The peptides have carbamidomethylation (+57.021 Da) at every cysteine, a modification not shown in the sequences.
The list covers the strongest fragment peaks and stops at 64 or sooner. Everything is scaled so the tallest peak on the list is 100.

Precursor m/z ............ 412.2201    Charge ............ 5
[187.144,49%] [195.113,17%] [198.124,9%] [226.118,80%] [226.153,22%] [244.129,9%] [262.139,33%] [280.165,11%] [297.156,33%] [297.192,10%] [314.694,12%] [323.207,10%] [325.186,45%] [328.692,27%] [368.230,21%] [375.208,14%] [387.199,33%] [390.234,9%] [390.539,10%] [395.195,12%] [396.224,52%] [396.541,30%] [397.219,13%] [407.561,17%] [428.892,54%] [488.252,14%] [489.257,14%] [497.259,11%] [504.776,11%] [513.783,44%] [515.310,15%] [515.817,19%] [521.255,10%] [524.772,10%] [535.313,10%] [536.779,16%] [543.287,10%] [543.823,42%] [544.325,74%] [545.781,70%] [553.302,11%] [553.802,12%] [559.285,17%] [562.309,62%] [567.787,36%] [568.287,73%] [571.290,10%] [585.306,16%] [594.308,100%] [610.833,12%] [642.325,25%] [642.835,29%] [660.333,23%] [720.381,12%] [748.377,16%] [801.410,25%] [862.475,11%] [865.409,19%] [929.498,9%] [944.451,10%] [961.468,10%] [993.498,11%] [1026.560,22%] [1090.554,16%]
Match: APQVYTIPPPKEQM(+15.99)AKDK (0.99)
Mods: oxidation on M14
Formula: C92H149N23O28S
Calculated monoisotopic mass: 2056.0663 Da
Precursor error: -1.1 ppm
Matched intensity: 52%
Cleavages seen: 11 of 17
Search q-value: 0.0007
Residues the ladder does not order: A1-Q3, E12-A15, D17-K18
Fragment annotation:
ion	m/z
y2+	262.139
y3+	390.234
y7+	865.409
y8+	993.498
y8++	497.259
y9+	1090.554
y9++	545.781
y10++	594.308
y10+++	396.541
y11++	642.835
y11+++	428.892
b3+	297.156
b4+	396.224
b5+	559.285
b6+	660.333
y2-H2O+	244.129
y7-CH4SO+	801.410
y8-H2O++	488.252
y9-CH4SO+	1026.560
y9-CH4SO++	513.783
y9-H2O++	536.779
y10-CH4SO++	562.309
y10-H2O++	585.306
y11-CH4SO++	610.833
b6-H2O+	642.325
a4+	368.230
int(PPK)	323.207
int(PQV)	325.186

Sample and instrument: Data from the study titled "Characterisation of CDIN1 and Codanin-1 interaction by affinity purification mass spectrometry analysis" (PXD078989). Species of origin: Homo sapiens. FLAG-M2 magnetic bead immunoprecipitation; on-bead urea denaturation, TCEP reduction, chloroacetamide alkylation, LysC/trypsin digestion, C18 stage tip cleanup (SP3 for detergent-containing samples); LC-MS/MS on Q Exactive. Conditions of this sample: strain: HUDEP-2. The digesting enzyme was trypsin. Instrument = Q Exactive; fragmentation = HCD.